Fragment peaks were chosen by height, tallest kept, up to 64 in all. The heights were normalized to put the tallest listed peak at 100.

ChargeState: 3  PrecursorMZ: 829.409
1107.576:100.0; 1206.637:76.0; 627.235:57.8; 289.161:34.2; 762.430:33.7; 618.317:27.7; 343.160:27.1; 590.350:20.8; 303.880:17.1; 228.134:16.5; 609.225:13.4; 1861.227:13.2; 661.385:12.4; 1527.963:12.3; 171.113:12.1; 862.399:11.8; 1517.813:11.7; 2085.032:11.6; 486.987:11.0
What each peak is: 1107.58 -> y11 | 1206.64 -> y12 | 627.24 -> int(PDANND) | 762.43 -> y8 | 343.16 -> b3 | 590.35 -> y6 | 228.13 -> b2 | 661.39 -> y7 | 171.11 -> int(AV) | 1517.81 -> y15
Proposed peptide: INDPDANNDPTLVN(-17.03)TFTASSAVVK
Estimated confidence: 0.40
Also possible: another sequence or form (confidence 0.60)
Precursor neutral mass: 2485.205 Da

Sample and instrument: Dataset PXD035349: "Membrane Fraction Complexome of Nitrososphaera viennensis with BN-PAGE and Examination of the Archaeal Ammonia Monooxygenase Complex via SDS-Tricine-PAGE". The material is from Nitrososphaera viennensis EN76. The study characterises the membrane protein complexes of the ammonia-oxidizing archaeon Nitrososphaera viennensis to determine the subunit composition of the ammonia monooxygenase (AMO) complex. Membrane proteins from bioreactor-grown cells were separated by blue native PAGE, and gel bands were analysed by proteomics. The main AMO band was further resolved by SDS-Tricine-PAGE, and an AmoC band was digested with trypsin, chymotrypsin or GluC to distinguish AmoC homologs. Sample details: strain: EN76; material: membrane fraction; medium: freshwater medium with ammonium chloride and pyruvate; setting: continuous bioreactor culture; extract: n-dodecyl-beta-D-maltoside solubilised membrane proteins, gel bands. The proteins were cleaved with trypsin. Data were collected on Q Exactive HF. Fragment peaks have been charge-reduced to 1+ wherever their charge could be determined.